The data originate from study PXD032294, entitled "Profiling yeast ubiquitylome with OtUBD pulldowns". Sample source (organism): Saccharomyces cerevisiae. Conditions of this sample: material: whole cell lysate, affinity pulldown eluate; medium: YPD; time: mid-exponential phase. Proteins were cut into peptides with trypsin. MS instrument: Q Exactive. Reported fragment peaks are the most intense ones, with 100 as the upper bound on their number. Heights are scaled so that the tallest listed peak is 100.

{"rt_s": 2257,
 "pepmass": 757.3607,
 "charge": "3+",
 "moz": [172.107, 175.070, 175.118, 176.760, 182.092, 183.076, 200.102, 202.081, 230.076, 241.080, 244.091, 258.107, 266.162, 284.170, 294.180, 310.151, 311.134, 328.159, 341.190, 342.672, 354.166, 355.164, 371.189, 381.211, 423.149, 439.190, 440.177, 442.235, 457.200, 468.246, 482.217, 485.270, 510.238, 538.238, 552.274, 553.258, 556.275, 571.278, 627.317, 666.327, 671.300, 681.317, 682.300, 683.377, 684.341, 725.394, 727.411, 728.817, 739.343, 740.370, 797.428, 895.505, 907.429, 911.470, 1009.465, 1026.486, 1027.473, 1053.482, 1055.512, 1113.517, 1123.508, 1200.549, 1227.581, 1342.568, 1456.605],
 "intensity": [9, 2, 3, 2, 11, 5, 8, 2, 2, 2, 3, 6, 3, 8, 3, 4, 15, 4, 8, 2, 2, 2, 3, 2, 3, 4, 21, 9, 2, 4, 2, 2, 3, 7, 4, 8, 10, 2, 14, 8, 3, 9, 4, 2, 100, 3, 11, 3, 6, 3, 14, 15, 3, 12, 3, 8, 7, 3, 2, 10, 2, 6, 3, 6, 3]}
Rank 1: QAQELEKNESSDNIGANTGHK
Estimated probability: 99%
Calculated monoisotopic mass: 2269.0571 Da
Precursor mass error: +1.4 ppm
Share of listed intensity explained: 81%
Bonds covered: 14 of 20
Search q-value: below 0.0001
Protein: General amino acid permease AGP1 (AGP1, P25376)
Position in protein: 92-112
Taxon: Saccharomyces cerevisiae
Order not fixed by the main ion series: Q1-A2, L5-E9, H20-K21
Matched peaks:
ion	m/z
y2	284.170
y3	341.190
y4	442.235
y5	556.275
y6	627.317
y7	684.341
y7++	342.672
y8	797.428
y9	911.470
y10	1026.486
y11	1113.517
y12	1200.549
y17++	907.429
b2	200.102
b3	328.159
b4	457.200
y7-H2O	666.327
y10-NH3	1009.465
y19-NH3++	1027.473
b2-H2O	182.092
b2-NH3	183.076
b3-H2O	310.151
b3-NH3	311.134
b4-H2O	439.190
b4-NH3	440.177
b5-H2O	552.274
b5-NH3	553.258
b6-H2O	681.317
b6-NH3	682.300
b9-NH3	1053.482
b12-NH3	1342.568
b12-H2O++	671.300
b13-NH3	1456.605
b13-NH3++	728.817
a2	172.107
SS internal	175.070
DN-CO internal	202.081
DN internal	230.076
NE internal	244.091
QE internal	258.107
QEL internal	371.189
LEKN internal	485.270